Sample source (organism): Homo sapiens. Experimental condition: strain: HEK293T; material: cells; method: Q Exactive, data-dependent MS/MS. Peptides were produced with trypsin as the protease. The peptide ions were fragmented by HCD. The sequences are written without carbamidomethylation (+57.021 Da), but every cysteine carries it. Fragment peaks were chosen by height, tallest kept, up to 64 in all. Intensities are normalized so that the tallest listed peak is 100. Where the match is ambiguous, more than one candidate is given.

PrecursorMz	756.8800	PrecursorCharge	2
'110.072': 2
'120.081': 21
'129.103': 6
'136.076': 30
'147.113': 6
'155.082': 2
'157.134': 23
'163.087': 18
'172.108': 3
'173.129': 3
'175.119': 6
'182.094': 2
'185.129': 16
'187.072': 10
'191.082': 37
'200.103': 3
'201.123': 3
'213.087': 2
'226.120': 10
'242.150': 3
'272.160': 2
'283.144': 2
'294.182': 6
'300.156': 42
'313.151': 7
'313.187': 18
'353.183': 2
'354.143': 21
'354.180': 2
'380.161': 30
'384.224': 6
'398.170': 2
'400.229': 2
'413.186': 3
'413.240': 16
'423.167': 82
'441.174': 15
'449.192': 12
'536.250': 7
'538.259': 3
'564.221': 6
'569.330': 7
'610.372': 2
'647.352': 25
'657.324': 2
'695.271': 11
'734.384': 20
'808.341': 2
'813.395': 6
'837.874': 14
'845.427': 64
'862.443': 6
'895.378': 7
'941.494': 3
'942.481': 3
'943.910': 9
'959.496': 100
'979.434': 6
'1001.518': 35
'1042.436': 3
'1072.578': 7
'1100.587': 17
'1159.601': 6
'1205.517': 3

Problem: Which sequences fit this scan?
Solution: (carb)-FYSLPQSPQQFK (99%)

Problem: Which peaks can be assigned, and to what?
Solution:
147.113  y_1
294.182  y_2
647.352  y_5
734.384  y_6
862.443  y_7
959.496  y_8
1072.578  y_9
1159.601  y_10
191.082  b_1
354.143  b_2
441.174  b_3
129.103  y_1-H2O
941.494  y_8-H2O
423.167  b_3-H2O
536.250  b_4-H2O
163.087  a_1
413.186  a_3
173.129  SL-CO internal
201.123  SL internal
226.120  PQ internal
313.151  PQS internal
354.180  PQQ internal
538.259  PQSPQ internal
120.081  F immonium
136.076  Y immonium
Probable co-eluting peptide: ALQAPDPTRDYFSLMDCNR, charge 3, m/z 757.35; its peaks: y_1 175.119, b_2 185.129, b_3 313.187, b_4 384.224, y_3 449.192, y_4 564.221, y_6 808.341, y_7 895.378, y_9 1205.517